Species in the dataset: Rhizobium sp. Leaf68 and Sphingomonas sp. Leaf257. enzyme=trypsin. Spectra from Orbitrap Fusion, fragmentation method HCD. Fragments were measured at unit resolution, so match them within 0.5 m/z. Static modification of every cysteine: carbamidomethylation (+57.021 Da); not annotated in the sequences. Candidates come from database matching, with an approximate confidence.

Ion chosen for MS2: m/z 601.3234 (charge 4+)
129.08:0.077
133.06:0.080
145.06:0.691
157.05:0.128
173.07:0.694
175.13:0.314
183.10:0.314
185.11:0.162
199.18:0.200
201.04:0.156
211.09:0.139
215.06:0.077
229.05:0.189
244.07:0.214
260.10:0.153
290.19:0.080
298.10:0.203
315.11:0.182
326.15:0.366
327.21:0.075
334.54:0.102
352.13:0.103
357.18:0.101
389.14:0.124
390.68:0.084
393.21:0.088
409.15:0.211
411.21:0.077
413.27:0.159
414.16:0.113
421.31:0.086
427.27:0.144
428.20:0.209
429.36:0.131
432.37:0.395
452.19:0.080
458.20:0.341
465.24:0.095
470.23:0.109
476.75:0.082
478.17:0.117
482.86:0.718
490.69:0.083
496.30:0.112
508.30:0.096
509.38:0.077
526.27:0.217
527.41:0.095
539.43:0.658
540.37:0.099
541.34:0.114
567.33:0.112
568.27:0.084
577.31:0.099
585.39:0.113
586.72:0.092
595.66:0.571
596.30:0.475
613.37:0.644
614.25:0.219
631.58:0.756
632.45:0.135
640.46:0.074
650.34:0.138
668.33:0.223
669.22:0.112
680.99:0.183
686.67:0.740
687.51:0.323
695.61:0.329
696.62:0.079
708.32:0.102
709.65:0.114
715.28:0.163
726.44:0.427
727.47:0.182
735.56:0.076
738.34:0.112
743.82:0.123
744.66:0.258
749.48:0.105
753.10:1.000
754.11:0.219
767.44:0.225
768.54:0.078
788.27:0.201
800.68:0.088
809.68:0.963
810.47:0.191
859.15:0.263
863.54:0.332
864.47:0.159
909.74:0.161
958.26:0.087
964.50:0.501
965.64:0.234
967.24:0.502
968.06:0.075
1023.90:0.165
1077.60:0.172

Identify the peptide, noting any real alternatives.
TASPIDTVLDQALITHISHVDR
Probability: 0.99

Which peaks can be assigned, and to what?
753.10 -> y13++; 809.68 -> y14++; 631.58 -> y11++; 482.86 -> y8++; 173.07 -> b2+; 145.06 -> a2+; 539.43 -> y9++; 613.37 -> y5+; 967.24 -> y17++; 964.50 -> y8+; 726.44 -> y6+; 432.37 -> y7++; 863.54 -> y7+; 695.61 -> y12++; 175.13 -> y1+; 859.15 -> y15++; 965.64 -> y8+ M+1; 767.44 -> b8-H2O+; 668.33 -> b7-H2O+; 614.25 -> y5+ M+1; 526.27 -> y4+; 727.47 -> y6+ M+1; 1077.60 -> y9+; 909.74 -> y16++; 864.47 -> y7+ M+1; 260.10 -> b3+; 389.14 -> y3+; 585.39 -> b6+; 567.33 -> b6-H2O+; 669.22 -> b7-H2O+ M+1; 470.23 -> b5+; 357.18 -> b4+; 508.30 -> y4-H2O+; 527.41 -> y4+ M+1; 290.19 -> y2+; 768.54 -> b8-H2O+ M+1

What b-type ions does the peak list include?
b2, b3, b4, b5 and b6.

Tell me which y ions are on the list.
y1, y2, y3, y4, y5, y6, y7, y8, y9, y11, y12, y13, y14, y15, y16 and y17.

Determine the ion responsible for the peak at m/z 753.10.
m/z 753.10 is labelled y13++, which refers to the last 13 residues (DQALITHISHVDR), charge 2+.